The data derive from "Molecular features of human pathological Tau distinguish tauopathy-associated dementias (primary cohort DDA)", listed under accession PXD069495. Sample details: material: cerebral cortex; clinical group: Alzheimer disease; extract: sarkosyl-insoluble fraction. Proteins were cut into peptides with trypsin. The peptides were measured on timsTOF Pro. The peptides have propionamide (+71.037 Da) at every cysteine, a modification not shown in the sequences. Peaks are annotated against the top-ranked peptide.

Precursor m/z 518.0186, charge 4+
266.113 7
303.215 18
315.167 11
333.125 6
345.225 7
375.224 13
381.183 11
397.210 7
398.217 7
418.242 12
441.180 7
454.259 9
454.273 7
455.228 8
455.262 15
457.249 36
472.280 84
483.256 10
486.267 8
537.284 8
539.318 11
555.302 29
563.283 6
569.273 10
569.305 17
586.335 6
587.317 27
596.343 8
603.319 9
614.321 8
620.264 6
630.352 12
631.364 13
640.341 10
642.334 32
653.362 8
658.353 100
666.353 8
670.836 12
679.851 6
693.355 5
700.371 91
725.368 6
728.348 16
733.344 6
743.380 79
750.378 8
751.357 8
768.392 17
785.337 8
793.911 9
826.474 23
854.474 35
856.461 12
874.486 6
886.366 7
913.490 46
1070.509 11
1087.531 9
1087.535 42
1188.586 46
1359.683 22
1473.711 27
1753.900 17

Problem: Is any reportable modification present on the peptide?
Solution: No modifications to list.

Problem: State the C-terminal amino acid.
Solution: Arginine (R).

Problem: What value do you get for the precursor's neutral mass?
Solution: Evaluating 4 × (m/z − 1.00728) gives 2068.045 Da.

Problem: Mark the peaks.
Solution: y2 = 303.215 | b3 = 315.167 | int(TCG) = 333.125 | int(PALD) = 397.210 | y3 = 418.242 | a5 = 455.262 | y8(2+) = 457.249 | b5 = 483.256 | y4-H2O = 537.284 | y4 = 555.302 | b6 = 596.343 | y5 = 642.334 | y12-H2O(2+) = 670.836 | y12(2+) = 679.851 | b7-H2O = 693.355 | y6-H2O = 725.368 | y13-H2O(2+) = 728.348 | y6 = 743.380 | b8-H2O = 750.378 | b8-NH3 = 751.357 | b8 = 768.392 | y14(2+) = 793.911 | y7 = 856.461 | y8 = 913.490 | y9-NH3 = 1070.509 | y9 = 1087.531 | y10 = 1188.586 | y13 = 1473.711

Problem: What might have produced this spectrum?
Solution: SLNPALDGLTCGLTSHDKR (99%)

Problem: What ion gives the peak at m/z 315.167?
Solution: What appears at m/z 315.167 is b3, namely the first 3 residues (SLN), charge 1+.

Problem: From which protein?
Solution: WD repeat-containing protein 47 (WDR47, O94967), residues 312 to 330.

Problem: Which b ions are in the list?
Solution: b3, b5, b6 and b8.

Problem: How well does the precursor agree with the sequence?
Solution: Theoretical m/z 518.0166; mass error +3.9 ppm.